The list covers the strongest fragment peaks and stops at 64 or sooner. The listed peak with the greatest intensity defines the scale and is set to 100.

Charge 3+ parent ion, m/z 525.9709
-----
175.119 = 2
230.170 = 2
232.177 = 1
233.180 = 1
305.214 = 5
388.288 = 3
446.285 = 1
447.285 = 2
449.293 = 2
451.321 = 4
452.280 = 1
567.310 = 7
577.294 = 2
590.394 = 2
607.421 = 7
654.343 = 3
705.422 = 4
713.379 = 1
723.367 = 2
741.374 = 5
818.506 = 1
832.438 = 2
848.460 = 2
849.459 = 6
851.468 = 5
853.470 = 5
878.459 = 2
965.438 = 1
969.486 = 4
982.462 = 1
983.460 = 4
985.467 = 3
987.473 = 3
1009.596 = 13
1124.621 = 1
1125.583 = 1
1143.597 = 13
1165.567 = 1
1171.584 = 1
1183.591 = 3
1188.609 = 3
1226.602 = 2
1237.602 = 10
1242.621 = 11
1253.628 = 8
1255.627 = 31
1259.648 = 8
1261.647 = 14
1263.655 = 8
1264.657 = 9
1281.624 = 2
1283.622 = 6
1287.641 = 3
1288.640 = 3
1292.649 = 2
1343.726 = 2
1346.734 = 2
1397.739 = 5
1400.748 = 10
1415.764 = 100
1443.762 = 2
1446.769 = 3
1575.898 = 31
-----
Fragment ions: 305.214 = tag ion | 451.321 = y1 | 452.280 = b1 | 567.310 = b2 | 590.394 = y2-NH3 | 607.421 = y2 | 654.343 = b3 | 705.422 = y3-NH3 | 713.379 = a4 | 723.367 = b4-H2O | 741.374 = b4 | 818.506 = y4-NH3 | 969.486 = b6 | 1009.596 = y6 | 1124.621 = y7 | 1125.583 = b7 | 1575.898 = precursor
Possible sequences:
1. (tmtpro)-FDSSLDRK(tmtpro) (strong, 90%)
Monoisotopic mass: 1574.8914 Da | Precursor error: -0.3 ppm | Explained intensity: 23% | Cleavages seen: 6 of 7 | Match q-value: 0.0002 | Protein: Peptidyl-prolyl cis-trans isomerase FKBP4 (Fkbp4, Q9QVC8) | Organism: Rattus norvegicus | Observed mass: 1574.891 Da | Stretches of unproven order: L5-D6

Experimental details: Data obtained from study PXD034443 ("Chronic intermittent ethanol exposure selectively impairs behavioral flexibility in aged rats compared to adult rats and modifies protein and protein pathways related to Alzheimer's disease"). Sampled organism(s): Rattus norvegicus. Sample conditions: material: hippocampus; time: aged (70 weeks old at start); tmt mix: ethanol gavage and water gavage rats; fraction: 6. Peptides were produced with trypsin as the protease. Measurements were performed with Q Exactive HF as the instrument.